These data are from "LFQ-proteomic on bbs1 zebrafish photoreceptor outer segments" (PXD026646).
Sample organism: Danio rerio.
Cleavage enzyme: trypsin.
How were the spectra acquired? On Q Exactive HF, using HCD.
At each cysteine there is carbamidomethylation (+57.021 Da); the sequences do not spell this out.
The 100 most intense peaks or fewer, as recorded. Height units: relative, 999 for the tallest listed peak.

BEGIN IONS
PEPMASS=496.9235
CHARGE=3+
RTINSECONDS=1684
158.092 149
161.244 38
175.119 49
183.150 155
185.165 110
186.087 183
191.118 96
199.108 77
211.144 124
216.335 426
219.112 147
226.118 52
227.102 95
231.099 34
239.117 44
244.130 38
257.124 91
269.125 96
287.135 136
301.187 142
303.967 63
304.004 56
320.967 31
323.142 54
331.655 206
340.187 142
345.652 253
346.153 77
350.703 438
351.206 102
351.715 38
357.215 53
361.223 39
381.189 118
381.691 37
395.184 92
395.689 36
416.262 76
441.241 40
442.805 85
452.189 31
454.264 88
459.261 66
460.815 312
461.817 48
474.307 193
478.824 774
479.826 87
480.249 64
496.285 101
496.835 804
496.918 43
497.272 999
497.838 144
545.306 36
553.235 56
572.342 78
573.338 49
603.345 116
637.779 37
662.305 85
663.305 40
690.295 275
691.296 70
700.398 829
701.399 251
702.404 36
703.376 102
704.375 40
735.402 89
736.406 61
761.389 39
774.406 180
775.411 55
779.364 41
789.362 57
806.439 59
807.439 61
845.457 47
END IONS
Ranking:
  TGHEQHVPEIVSR	confident, 99%
Formula: C63H101N21O21
Precursor error: +0.4 ppm
Backbone bonds with an ion: 7 of 12
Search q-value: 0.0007
Protein match: Leucine-rich PPR motif-containing protein, mitochondrial (lrpprc, A0A8N1TT16)
Protein positions: 334-346
Organism: Danio rerio
Order not fixed by the main ion series: T1-Q5, V11-S12
Fragment annotation: y1-NH3 = 158.092, y1 = 175.119, internal PEI = 340.187, b6++ = 345.652, b6++ 13C = 346.153, y6++ = 350.703, y6++ 13C = 351.206, y3 = 361.223, b7++ = 395.184, b7++ 13C = 395.689, internal GHEQ = 452.189, y4 = 474.307, b5 = 553.235, y5 = 603.345, a6 = 662.305, a6 13C = 663.305, b6 = 690.295, b6 13C = 691.296, y6 = 700.398, y6 13C = 701.399, y6 13C2 = 702.404, b7 = 789.362